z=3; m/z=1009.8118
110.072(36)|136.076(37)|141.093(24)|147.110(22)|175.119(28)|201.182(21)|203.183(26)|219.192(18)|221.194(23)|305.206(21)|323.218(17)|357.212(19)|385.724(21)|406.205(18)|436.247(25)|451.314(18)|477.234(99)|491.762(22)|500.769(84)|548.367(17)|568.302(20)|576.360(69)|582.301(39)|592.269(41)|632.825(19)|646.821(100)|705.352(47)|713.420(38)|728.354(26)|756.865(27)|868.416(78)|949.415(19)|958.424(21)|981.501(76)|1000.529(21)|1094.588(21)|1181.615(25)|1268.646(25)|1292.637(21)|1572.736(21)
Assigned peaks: 175.119 -> y1 +R, 406.205 -> y4 +GSS, 477.234 -> y5 +A, 592.269 -> y6 +D, 705.352 -> y7 +L, 868.416 -> y8 +Y, 981.501 -> y9 +L, 1094.588 -> y10 +I, 1181.615 -> y11 +S, 1268.646 -> y12 +S, 1572.736 -> y15 +GSC[Carbamidomethyl], 576.360 -> b3 +[iTRAQ8plex]-TAV, 713.420 -> b4 +H, 357.212 -> b4(2+), 385.724 -> b5(2+) +G, 436.247 -> b6(2+) +T, 1000.529 -> b7 +E, 500.769 -> b7(2+), 582.301 -> b8(2+) +Y, 1292.637 -> b9 +E, 646.821 -> b9(2+), 728.354 -> b10(2+) +Y, 756.865 -> b11(2+) +G, 491.762 -> b7-18(2+), 958.424 -> b15-18(2+), 548.367 -> a3, 110.072 -> immonium H, 136.076 -> immonium Y
Best hit: [iTRAQ8plex]-TAVHGTEYEYGSC[Carbamidomethyl]SSILYLDAGSSR (confidence 0.99)
Modifications: an iTRAQ 8-plex tag on the N-terminus and carbamidomethylation on C13
Cleavages seen: 19 of 24
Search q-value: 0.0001
Protein's organism: Penaeus vannamei
Specificity: one end was not made by the enzyme
Order not fixed by the main ion series: T1-V3, S12-C13, G22-S24

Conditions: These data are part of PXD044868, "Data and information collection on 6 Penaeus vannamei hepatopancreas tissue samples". Sample source (organism): Penaeus vannamei. Conditions of this sample: material: hepatopancreas; treatment: white spot syndrome virus infection; time: 12 h post infection. The proteins had been digested by trypsin. Acquired on Q Exactive HF.